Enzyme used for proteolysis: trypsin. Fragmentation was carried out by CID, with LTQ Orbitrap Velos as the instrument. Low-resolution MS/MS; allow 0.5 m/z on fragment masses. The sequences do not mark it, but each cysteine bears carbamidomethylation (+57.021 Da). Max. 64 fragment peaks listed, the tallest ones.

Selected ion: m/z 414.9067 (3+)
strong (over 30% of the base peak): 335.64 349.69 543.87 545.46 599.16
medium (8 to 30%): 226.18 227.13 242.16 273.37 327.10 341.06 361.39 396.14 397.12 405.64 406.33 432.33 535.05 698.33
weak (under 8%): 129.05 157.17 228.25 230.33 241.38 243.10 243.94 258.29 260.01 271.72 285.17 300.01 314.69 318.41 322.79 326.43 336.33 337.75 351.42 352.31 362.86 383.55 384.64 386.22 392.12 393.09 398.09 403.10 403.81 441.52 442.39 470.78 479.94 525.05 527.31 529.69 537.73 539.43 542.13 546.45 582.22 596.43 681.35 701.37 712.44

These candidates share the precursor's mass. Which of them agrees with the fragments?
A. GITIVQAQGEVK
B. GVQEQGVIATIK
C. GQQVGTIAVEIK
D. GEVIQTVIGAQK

Answer: B
Tally of matched b and y ions: 2 for A, 15 for B, 3 for C and 3 for D.

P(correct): 0.99
Assigned peaks: b2 157.17, y2-18 242.16, y5^2 273.37, b3 285.17, b7^2 349.69, y3 361.39, b4-18 396.14, b8^2 or y8-18^2 406.33, y4 432.33, y10-18^2 535.05, y10^2 543.87, y5 545.46, y5 M+1 546.45, b6 599.16, b7 698.33, y7 701.37